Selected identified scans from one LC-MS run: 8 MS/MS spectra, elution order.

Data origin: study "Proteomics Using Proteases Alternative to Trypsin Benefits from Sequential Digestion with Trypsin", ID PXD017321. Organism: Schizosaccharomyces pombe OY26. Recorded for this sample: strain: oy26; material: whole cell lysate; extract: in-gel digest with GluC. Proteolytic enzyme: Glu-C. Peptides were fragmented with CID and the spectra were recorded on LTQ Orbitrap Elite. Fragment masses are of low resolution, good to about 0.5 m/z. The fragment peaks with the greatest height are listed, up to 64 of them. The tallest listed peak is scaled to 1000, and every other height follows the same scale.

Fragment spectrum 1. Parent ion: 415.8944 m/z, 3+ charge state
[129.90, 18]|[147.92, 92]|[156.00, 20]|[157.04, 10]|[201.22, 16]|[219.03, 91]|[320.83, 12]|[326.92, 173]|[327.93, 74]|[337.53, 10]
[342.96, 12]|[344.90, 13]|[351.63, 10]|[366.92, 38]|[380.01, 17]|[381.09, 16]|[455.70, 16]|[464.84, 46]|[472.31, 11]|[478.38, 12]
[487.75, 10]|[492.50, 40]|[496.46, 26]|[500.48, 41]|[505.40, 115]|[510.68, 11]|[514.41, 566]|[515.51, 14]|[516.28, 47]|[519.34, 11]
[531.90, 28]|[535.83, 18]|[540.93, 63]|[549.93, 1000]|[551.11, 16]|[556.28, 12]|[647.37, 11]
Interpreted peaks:
  147.92 y(1)
  219.03 y(2)
  326.92 b(6)²⁺
  464.84 b(9)²⁺
  514.41 b(10)²⁺
  549.93 b(11)²⁺
  505.40 b(10)-H2O²⁺
  540.93 b(11)-H2O²⁺
Peptide: KKVEAPSSTVAE
Match probability: 90%
Lower-ranked matches: -

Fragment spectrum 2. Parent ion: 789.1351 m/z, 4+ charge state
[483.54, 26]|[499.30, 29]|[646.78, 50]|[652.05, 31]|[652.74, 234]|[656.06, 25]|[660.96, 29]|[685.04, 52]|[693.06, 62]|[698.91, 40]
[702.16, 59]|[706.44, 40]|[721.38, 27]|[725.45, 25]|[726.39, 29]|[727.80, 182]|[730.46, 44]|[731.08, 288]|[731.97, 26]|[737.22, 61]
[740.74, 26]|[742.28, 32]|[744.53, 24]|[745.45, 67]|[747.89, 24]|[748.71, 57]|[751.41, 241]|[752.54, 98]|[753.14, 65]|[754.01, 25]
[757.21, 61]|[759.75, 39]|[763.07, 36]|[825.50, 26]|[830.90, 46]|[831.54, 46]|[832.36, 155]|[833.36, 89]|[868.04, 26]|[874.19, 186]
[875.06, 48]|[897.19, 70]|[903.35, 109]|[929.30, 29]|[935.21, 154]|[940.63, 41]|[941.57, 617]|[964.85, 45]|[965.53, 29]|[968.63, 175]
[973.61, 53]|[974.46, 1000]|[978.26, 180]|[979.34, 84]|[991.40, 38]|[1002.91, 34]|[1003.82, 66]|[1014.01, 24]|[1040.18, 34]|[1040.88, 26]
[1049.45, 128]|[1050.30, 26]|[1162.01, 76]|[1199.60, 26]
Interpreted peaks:
  832.36 y(8)
  903.35 y(9)
  974.46 y(10)
  1199.60 y(12)
  978.26 b(17)²⁺
  652.74 b(17)³⁺
  727.80 b(19)³⁺
  751.41 b(20)³⁺
  874.19 b(24)³⁺
  833.36 y(8)+i
Peptide: HSIKDKEDSKTDKVDDIPQAAPAESNVSE
Match probability: 99%
Lower-ranked matches: -

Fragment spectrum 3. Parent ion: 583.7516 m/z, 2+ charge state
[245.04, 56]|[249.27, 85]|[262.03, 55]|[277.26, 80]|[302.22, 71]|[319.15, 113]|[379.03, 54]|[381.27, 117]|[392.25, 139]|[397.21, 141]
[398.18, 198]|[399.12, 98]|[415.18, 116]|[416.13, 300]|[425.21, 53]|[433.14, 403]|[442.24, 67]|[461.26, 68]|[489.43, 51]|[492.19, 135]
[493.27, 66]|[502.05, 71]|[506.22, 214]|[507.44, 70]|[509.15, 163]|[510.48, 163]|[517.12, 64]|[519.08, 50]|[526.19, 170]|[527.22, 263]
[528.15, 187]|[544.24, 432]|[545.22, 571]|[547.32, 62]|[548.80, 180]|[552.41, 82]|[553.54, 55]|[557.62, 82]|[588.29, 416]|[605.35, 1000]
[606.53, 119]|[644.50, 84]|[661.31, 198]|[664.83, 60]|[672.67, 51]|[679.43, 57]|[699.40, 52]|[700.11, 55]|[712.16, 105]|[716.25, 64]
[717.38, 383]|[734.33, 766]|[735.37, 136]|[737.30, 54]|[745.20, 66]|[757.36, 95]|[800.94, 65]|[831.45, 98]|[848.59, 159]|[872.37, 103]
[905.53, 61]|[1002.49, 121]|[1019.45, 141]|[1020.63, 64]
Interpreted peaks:
  262.03 y(2)
  319.15 y(3)
  433.14 y(4)
  661.31 y(6)
  277.26 b(2)
  392.25 b(3)
  506.22 b(4)
  605.35 b(5)
  734.33 b(6)
  905.53 b(8)
  1019.45 b(9)
  245.04 y(2)-NH3
  415.18 y(4)-H2O
  416.13 y(4)-NH3
  545.22 y(5)-NH3
  757.36 y(7)-H2O
  872.37 y(8)-H2O
  588.29 b(5)-NH3
  716.25 b(6)-H2O
  831.45 b(7)-NH3
  1002.49 b(9)-NH3
  249.27 a(2)
  606.53 b(5)+i
  735.37 b(6)+i
  1020.63 b(9)+i
Peptide: LYDNVENGNE
Match probability: 99%
Lower-ranked matches: -

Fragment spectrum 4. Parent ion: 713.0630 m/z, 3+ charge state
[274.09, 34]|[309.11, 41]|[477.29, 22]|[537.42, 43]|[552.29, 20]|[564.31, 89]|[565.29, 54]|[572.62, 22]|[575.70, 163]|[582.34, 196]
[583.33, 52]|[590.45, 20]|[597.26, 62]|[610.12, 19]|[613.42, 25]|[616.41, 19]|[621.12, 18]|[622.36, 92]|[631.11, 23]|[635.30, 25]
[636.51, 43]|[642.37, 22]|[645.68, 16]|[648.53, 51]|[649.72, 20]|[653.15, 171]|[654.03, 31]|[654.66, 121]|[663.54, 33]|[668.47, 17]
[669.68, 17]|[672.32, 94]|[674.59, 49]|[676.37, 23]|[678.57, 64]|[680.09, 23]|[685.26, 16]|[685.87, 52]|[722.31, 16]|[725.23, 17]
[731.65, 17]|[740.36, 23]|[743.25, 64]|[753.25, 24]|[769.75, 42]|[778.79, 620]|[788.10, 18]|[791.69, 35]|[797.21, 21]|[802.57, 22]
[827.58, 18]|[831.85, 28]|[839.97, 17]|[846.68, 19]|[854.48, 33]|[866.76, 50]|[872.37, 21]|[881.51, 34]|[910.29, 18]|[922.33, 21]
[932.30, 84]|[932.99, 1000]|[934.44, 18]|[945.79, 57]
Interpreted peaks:
  274.09 y(3)
  582.34 y(6)
  653.15 y(7)
  590.45 b(5)
  778.79 b(16)²⁺
  932.99 b(19)²⁺
  622.36 b(19)³⁺
  654.66 b(20)³⁺
  564.31 y(6)-H2O
  672.32 b(13)²⁺ or b(21)-H2O³⁺
  583.33 y(6)+i
  654.03 y(7)+i
Peptide: FSKVKGAIIQAQAAAAPPNPAS
Match probability: 90%
Lower-ranked matches: -

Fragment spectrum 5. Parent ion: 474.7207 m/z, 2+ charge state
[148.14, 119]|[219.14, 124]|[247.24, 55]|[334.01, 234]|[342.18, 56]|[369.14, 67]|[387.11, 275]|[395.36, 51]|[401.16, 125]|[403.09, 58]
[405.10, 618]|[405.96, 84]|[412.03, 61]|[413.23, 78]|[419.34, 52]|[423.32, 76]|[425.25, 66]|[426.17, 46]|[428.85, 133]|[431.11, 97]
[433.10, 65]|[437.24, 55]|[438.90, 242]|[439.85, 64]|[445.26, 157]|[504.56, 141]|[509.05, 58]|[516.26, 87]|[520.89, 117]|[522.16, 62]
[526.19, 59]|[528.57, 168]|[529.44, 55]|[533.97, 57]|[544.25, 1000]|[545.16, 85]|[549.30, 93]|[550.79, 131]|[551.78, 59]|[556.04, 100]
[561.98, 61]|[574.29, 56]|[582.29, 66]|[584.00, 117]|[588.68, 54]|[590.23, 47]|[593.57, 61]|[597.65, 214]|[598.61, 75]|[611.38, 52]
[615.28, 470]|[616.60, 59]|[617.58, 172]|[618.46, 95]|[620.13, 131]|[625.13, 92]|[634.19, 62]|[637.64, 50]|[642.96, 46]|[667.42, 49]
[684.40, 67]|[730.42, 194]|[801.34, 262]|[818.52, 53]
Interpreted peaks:
  148.14 y(1)
  219.14 y(2)
  334.01 y(3)
  405.10 y(4)
  445.26 b(4)
  544.25 b(5)
  615.28 b(6)
  730.42 b(7)
  801.34 b(8)
  387.11 y(4)-H2O
  526.19 b(5)-H2O
  405.96 y(4)+i
  545.16 b(5)+i
Peptide: IEAMVADAE
Match probability: 99%
Lower-ranked matches: -

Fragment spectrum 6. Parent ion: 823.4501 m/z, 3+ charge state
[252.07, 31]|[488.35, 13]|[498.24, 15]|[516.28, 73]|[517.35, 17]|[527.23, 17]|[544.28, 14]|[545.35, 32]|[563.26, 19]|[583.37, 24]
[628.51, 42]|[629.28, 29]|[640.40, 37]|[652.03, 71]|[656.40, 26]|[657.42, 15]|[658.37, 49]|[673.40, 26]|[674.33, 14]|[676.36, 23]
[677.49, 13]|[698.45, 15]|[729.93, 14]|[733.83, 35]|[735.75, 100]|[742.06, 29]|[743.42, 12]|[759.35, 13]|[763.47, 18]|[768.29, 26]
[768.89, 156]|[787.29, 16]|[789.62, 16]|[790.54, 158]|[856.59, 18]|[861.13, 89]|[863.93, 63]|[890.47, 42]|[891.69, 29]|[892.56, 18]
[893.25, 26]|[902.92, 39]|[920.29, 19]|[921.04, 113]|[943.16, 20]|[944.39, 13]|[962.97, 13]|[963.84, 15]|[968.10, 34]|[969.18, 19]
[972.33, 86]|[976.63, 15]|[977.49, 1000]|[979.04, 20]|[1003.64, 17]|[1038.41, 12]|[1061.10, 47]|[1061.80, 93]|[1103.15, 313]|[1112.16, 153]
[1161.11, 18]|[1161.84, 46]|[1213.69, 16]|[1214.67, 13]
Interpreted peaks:
  516.28 y(5)
  890.47 y(8)
  673.40 b(6)
  628.51 b(12)²⁺
  977.49 b(18)²⁺
  1061.10 b(20)²⁺
  656.40 b(6)-NH3
  968.10 b(18)-H2O²⁺
  735.75 b(21)-H2O³⁺ or b(21)-NH3³⁺
  768.89 b(22)-NH3³⁺ or b(22)-H2O³⁺
  517.35 y(5)+i
  674.33 b(6)+i
Peptide: AVKGMWKPSAAQPIIFNLPATVE
Match probability: 90%
Lower-ranked matches: -

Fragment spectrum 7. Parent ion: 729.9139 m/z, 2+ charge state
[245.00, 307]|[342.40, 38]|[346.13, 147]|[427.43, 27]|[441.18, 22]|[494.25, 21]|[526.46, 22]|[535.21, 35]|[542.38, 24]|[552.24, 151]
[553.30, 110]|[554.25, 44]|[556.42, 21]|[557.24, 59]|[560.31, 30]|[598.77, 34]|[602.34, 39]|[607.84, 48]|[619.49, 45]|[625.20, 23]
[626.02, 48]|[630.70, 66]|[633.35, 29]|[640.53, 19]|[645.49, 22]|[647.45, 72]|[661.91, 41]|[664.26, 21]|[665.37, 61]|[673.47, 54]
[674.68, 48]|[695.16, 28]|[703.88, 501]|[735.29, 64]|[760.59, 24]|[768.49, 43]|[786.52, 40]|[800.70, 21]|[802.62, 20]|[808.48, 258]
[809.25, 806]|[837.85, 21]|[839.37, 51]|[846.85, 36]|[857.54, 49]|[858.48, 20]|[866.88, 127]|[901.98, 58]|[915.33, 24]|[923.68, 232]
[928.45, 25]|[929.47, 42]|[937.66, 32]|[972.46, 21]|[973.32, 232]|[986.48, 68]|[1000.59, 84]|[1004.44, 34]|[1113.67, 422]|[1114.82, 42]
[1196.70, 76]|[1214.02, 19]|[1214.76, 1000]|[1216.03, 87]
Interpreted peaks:
  245.00 y(2)
  346.13 y(3)
  786.52 y(7)
  857.54 y(8)
  602.34 b(5)
  929.47 b(8)
  1000.59 b(9)
  1113.67 b(10)
  1214.76 b(11)
  441.18 y(4)-H2O
  768.49 y(7)-H2O
  839.37 y(8)-H2O
  986.48 y(9)-H2O
  1196.70 b(11)-H2O
  858.48 y(8)+i
  1114.82 b(10)+i
Peptide: ILDLFAKQALTPE
Match probability: 99%
Lower-ranked matches: -

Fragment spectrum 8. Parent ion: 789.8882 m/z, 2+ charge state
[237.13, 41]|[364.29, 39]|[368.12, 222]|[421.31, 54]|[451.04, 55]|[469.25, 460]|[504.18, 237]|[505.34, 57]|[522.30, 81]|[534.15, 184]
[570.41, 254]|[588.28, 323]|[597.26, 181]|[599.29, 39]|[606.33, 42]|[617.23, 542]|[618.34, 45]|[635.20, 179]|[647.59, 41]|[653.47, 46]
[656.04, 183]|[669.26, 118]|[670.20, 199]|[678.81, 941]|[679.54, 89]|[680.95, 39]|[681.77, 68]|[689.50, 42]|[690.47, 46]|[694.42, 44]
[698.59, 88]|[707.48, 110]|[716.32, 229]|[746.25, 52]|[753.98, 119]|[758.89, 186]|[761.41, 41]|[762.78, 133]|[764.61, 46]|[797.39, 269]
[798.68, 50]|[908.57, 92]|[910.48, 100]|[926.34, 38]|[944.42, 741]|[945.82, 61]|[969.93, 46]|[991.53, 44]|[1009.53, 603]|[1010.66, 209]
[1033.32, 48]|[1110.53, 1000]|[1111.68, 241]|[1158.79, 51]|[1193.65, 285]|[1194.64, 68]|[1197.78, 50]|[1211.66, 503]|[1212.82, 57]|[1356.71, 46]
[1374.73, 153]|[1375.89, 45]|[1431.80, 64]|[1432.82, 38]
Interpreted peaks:
  368.12 y(3)
  469.25 y(4)
  570.41 y(5)
  669.26 y(6)
  797.39 y(7)
  944.42 y(8)
  681.77 y(12)²⁺
  364.29 b(3)
  421.31 b(4)
  522.30 b(5)
  635.20 b(6)
  910.48 b(8)
  1009.53 b(9)
  1110.53 b(10)
  1211.66 b(11)
  606.33 b(11)²⁺
  1374.73 b(12)
  599.29 y(11)-H2O²⁺
  504.18 b(5)-H2O
  617.23 b(6)-H2O
  991.53 b(9)-H2O
  1193.65 b(11)-H2O
  1356.71 b(12)-H2O
  678.81 b(12)-H2O²⁺
  716.32 b(13)²⁺ or y(13)-H2O²⁺
  505.34 b(5)-H2O+i
  618.34 b(6)-H2O+i
  1010.66 b(9)+i
  1111.68 b(10)+i
  1212.82 b(11)+i
  1375.89 b(12)+i
Peptide: [+42.0106]-SSFGTLFKVTTYGE
Match probability: 99%
Lower-ranked matches: -